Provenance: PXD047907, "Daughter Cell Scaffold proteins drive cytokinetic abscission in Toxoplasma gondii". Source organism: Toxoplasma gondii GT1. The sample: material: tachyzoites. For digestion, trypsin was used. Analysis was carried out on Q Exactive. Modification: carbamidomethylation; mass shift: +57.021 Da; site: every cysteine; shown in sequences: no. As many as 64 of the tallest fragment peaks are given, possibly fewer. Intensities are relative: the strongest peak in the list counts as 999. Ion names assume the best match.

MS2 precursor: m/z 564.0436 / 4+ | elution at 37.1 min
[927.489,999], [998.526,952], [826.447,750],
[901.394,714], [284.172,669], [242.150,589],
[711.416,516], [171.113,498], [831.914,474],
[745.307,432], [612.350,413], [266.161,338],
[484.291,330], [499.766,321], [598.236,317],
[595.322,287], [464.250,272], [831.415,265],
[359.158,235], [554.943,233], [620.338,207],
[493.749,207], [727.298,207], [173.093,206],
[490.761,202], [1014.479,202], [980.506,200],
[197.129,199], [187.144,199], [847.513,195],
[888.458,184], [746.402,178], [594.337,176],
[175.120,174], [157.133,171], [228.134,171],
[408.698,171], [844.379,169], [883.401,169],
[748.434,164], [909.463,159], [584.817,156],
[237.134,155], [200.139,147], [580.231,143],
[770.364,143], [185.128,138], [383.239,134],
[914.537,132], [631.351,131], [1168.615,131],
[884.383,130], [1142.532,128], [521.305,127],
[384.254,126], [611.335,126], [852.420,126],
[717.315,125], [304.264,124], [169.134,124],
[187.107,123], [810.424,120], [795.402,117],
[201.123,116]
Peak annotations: y2 at 284.172; y3 at 383.239; y4 at 484.291; y5 at 612.350; y6 at 711.416; y7 at 826.447; y8 at 927.489; y8(2+) at 464.250; y9 at 998.526; y9(2+) at 499.766; y11 at 1168.615; y11(2+) at 584.817; y12(2+) at 620.338; b5 at 598.236; b6 at 745.307; b7 at 844.379; b8 at 901.394; b9 at 1014.479; b11 at 1142.532; y2-H2O at 266.161; y5-H2O at 594.337; y5-NH3 at 595.322; y8-H2O at 909.463; y9-H2O at 980.506; y9-H2O(2+) at 490.761; y12-H2O(2+) at 611.335; y15-NH3(2+) at 746.402; b5-H2O at 580.231; b6-H2O at 727.298; b8-H2O at 883.401; b8-NH3 at 884.383; a6 at 717.315; int LA-CO at 157.133; int GL at 171.113; int AT at 173.093; int LA at 185.128; int VQ-CO at 200.139; int TV at 201.123; int VQ at 228.134; int VH at 237.134; int GLA at 242.150
First choice: MNNHTFVGLAGLATDVQTVHK
Match confidence: confident
Monoisotopic mass: 2252.1372 Da
Precursor mass error: +3.6 ppm
Explained intensity: 75%
Bond coverage: 15 of 20
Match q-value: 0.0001
Observed mass: 2252.145 Da
Residues the ladder does not order: M1-T5, H20-K21